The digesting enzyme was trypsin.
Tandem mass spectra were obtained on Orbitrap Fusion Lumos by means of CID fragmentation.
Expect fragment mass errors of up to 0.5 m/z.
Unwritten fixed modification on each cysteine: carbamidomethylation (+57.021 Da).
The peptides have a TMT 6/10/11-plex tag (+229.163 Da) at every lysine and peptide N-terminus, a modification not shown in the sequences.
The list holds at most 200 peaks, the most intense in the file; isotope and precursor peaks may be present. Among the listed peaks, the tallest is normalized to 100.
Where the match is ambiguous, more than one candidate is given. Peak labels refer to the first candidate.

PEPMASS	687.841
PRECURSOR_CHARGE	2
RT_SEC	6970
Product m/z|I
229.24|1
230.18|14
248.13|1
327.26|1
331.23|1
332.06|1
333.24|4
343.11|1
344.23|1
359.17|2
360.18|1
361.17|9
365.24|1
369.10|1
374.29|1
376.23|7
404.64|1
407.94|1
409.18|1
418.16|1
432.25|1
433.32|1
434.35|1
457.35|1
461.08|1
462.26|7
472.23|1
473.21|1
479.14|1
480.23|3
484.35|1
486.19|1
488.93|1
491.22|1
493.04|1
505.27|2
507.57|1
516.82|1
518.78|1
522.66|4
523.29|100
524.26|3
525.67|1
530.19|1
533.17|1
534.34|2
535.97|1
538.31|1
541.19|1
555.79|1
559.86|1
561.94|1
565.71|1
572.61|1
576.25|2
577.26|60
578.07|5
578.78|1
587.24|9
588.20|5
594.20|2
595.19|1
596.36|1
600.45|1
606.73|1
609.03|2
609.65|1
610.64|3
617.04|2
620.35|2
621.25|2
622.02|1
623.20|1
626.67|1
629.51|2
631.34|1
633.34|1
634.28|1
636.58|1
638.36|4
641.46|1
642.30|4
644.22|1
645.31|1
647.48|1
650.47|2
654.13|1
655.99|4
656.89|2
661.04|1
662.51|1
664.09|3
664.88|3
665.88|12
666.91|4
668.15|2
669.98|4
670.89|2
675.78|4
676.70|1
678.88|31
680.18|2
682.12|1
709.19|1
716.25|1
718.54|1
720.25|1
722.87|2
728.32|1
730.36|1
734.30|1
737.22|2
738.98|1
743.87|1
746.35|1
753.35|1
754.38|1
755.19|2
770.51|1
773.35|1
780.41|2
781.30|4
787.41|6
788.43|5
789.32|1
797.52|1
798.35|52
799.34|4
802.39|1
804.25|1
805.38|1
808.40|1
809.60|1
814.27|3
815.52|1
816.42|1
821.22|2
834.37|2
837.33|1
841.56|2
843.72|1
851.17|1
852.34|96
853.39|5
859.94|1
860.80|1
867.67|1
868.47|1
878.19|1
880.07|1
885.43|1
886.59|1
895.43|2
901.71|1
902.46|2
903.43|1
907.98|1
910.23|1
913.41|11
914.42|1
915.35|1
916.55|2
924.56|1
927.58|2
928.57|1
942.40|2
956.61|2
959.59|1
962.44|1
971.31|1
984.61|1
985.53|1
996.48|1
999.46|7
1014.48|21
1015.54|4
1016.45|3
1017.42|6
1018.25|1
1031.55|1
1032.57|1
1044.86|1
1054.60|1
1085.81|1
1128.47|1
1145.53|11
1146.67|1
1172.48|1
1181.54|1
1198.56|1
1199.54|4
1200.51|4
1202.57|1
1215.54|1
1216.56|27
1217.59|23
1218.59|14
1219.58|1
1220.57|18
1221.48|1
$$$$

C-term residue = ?
Lysine, written K.

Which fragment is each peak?
376.23 y1 +K, 523.29 y2 +F, 638.36 y3 +D, 798.35 y4 +C, 913.41 y5 +D, 1014.48 y6 +T, 361.17 b1 +M, 462.26 b2 +T, 577.26 b3 +D, 737.22 b4 +C, 852.34 b5 +D, 999.46 b6 +F, 359.17 y1-NH3, 505.27 y2-H2O, 781.30 y4-NH3, 333.24 a1, 678.88 precursor-H2O++, 524.26 y2 M+1, 578.07 b3 M+1, 799.34 y4 M+1, 853.39 b5 M+1, 914.42 y5 M+1, 1015.54 y6 M+1

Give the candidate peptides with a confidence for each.
MTDCDFK (firm, 99%)

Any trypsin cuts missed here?
Missed cleavages: none.

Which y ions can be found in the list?
y1, y2, y3, y4, y5 and y6.

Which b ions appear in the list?
b1, b2, b3, b4, b5 and b6.

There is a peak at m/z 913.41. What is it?
Ion y5 is the peak at m/z 913.41: the last 5 residues (DCDFK), charge 1+.